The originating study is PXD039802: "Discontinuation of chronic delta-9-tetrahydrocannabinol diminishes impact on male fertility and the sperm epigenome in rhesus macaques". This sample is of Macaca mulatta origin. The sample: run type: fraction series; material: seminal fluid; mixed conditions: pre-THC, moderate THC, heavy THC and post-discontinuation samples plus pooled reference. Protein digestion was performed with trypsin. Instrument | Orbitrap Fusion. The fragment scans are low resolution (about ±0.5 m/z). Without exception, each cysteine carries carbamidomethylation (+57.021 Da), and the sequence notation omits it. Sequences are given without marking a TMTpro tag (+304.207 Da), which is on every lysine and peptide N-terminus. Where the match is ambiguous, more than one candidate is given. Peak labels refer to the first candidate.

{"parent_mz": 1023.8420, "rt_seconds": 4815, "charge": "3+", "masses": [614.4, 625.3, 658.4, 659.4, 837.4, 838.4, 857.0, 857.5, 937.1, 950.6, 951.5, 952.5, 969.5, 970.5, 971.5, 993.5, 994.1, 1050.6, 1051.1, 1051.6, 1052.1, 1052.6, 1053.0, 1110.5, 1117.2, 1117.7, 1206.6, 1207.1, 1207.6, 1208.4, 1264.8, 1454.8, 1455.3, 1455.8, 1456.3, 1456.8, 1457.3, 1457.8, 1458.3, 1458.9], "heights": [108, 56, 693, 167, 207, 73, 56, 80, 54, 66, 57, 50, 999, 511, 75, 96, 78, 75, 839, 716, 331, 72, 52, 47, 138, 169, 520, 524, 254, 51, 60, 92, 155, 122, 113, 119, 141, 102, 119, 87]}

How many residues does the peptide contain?
It contains 21 residues.

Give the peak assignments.
625.3 is b2, 658.4 is y6, 659.4 is y6 13C, 837.4 is b4, 838.4 is b4 13C, 857.0 is b9²⁺, 937.1 is b10²⁺, 950.6 is b5, 969.5 is y9, 970.5 is y9 13C, 993.5 is b11²⁺, 1051.1 is b12²⁺, 1110.5 is b6, 1117.2 is y17²⁺, 1206.6 is b15²⁺

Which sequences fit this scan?
1. CCPDICGIKCLDPVDTPSPTR (0.99)

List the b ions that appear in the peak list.
b2, b4, b5, b6, b9, b10, b11, b12 and b15.

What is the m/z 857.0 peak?
The peak at m/z 857.0 belongs to b9²⁺, i.e. the first 9 residues (CCPDICGIK), charge 2+.

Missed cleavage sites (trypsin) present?
1 (after K9).

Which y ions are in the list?
y6, y9 and y17.